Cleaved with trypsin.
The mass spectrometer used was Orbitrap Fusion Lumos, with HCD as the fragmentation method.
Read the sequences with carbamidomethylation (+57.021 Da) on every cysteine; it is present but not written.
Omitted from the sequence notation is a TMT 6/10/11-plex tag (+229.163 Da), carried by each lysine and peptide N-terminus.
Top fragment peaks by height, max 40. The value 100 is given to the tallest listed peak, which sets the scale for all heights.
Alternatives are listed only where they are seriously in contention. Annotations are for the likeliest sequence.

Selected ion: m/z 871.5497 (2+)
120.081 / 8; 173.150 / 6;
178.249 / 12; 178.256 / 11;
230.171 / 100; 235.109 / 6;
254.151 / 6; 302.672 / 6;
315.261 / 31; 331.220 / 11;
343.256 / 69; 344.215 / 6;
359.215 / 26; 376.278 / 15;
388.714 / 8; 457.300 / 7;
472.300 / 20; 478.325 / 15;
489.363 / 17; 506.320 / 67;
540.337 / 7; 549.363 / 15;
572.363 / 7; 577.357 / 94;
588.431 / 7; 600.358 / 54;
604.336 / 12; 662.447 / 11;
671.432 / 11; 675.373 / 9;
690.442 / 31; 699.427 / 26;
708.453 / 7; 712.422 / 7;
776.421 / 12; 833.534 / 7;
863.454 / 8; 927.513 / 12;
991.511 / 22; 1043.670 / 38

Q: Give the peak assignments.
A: 376.278: y1 +K; 489.363: y2 +L; 588.431: y3 +V; 833.534: y6 +SSA; 1043.670: y8 +PI; 359.215: b1 +E; 472.300: b2 +I; 600.358: b3 +Q; 699.427: b4 +V; 331.220: a1; 572.363: a3; 671.432: a4; 230.171: whole tag

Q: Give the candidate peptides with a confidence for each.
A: EIQVPISSAVLK - firm, 99%

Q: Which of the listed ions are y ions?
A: y1, y2, y3, y6 and y8.

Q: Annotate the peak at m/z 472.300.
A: m/z 472.300: b2, the first 2 residues (EI), charge 1+.

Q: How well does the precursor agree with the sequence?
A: m/z (calc) = 871.5450; error = +5.4 ppm.